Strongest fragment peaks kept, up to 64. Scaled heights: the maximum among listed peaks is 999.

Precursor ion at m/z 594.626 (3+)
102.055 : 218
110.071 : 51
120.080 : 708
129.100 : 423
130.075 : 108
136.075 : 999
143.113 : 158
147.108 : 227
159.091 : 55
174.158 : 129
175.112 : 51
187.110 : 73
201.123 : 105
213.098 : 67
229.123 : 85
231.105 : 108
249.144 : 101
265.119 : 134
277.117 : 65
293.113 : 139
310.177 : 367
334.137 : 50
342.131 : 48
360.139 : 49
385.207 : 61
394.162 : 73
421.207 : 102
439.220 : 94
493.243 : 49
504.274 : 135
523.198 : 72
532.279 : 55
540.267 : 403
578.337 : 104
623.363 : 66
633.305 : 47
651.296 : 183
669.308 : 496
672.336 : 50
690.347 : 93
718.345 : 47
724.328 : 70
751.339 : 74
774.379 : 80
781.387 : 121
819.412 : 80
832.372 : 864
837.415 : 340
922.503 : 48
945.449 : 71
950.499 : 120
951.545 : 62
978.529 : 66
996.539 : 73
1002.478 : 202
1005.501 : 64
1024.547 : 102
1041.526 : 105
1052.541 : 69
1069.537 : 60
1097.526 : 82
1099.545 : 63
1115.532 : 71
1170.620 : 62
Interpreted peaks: y2 +YK 310.177, y3 +E 439.220, y4 +T 540.267, y5 +E 669.308, y6 +Y 832.372, y7 +L 945.449, y8 +G 1002.478, b7 837.415, b8 +L 950.499, b11^2 +YET 672.336, y3-18 421.207, y5-18 651.296, b2-17^2 130.075, a8 922.503, int. YE-28 265.119, int. FE 277.117, int. YE 293.113, int. FEG 334.137, int. ETE-18 342.131, int. ETE 360.139, int. YET 394.162, immonium E 102.055, immonium F 120.080, immonium Y 136.075
Proposed peptides:
1) FKDIFEGLYETEYK - 0.99
PTMs: none
Molecular formula: C85H120N16O26
Bonds covered: 7 of 13
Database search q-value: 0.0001
Measured neutral mass: 1780.856 Da
Order taken from the database: F1-E6, Y13-K14

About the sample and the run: Protease used: trypsin.